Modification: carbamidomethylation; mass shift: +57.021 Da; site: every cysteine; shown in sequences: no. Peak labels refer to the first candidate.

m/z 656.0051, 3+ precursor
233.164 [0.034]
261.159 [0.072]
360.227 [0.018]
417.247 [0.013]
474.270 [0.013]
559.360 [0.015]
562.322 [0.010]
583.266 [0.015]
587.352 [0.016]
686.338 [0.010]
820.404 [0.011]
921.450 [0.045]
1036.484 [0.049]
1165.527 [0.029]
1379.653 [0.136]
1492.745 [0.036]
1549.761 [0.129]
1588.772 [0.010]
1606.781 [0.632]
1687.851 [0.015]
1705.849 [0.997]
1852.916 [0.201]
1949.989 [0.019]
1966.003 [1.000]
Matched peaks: a2 233.164, b2 261.159, b3 360.227, b4 417.247, b5 474.270, a6 559.360, y4 562.322, y9^2 583.266, b6 587.352, y6 820.404, y7 921.450, y8 1036.484, y9 1165.527, y10 1379.653, y11 1492.745, y12 1549.761, y13-H2O 1588.772, y13 1606.781, y14-H2O 1687.851, y14 1705.849, y15 1852.916, precursor 1966.003
Proposed peptides: {"LFVGGIK(hib)EDTEEHHLR": "55%", "IFVGGIK(hib)EDTEEHHLR": "35%"}
The sequence fits with Ile and with Leu.

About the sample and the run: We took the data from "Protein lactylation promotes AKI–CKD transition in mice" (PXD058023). Organism(s): Mus musculus. The sample: material: kidney. Peptides were generated by digestion with trypsin. Acquisition instrument: timsTOF Pro. These are deconvoluted peaks, so an ion of higher charge, the precursor included, can appear at its 1+ m/z.